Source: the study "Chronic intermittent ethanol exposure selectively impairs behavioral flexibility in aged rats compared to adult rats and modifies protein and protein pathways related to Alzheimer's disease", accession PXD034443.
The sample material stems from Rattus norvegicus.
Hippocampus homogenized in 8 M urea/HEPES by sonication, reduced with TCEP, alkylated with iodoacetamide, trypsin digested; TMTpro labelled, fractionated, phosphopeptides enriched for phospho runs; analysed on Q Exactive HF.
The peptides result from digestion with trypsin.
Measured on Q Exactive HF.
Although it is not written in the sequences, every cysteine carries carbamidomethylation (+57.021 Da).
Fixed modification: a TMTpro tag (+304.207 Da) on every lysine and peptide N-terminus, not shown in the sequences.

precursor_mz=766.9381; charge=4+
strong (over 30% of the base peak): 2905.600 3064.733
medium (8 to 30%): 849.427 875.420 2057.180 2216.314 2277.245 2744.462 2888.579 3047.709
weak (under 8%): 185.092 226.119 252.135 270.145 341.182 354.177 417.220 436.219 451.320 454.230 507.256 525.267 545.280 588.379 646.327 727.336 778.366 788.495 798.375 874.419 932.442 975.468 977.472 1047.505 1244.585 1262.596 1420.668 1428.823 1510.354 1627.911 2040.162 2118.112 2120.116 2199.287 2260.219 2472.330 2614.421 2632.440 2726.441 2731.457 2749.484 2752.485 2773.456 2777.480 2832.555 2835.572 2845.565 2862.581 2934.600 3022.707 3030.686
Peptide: ESAAADKRPTVRPSSDVTHK
Est. probability: 90%
Modified residues: only the fixed ones | Elemental formula: C113[13C]21H225N33[15N]6O41 | Calculated monoisotopic mass: 3063.7247 Da | Share of listed intensity explained: 40% | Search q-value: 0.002 | Order not fixed by the main ion series: E1-D6, K7-R8, P9-D16, V17-T18
Fragment matches: precursor at 3064.73 | y14 at 2216.31 | b14-18 at 2057.18 | b16 at 2277.25 | b6 at 849.43 | b19 at 2614.42 | y4 at 788.50 | y14-17 at 2199.29 | y1 at 451.32 | b16-17 at 2260.22 | y12 at 1627.91 | y2 at 588.38